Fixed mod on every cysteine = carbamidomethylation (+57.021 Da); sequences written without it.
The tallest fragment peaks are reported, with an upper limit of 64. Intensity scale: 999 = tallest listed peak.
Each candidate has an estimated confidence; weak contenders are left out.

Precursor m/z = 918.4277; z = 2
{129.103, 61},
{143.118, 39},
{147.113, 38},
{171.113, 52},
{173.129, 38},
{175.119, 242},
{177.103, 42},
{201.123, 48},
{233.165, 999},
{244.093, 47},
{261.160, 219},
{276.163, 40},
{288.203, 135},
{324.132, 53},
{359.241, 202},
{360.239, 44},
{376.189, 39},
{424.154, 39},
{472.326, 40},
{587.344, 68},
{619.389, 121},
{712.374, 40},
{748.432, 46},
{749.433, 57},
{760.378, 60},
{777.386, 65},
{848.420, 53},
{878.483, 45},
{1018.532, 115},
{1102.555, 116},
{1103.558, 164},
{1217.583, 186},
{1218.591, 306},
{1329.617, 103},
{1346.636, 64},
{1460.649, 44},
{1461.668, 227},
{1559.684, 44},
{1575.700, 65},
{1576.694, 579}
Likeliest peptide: FIDDQDN[-17.0265]GAEEFLALR - 70%
Peaks accounted for: 175.119 (y1); 233.165 (a2); 244.093 (internal-DQ); 261.160 (b2); 288.203 (y2); 359.241 (y3); 376.189 (b3); 472.326 (y4); 619.389 (y5); 748.432 (y6); 1102.555 (y10); 1217.583 (y11); 1460.649 (y13); 1575.700 (y14)

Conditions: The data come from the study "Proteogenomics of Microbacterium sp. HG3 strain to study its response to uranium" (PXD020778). This one is from Microbacterium sp. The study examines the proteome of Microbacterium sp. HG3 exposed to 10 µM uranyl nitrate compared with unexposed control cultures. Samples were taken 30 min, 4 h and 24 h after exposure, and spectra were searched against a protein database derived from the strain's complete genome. The sample: strain: HG3. Proteolysis was carried out with trypsin. Acquisition instrument: Q Exactive HF.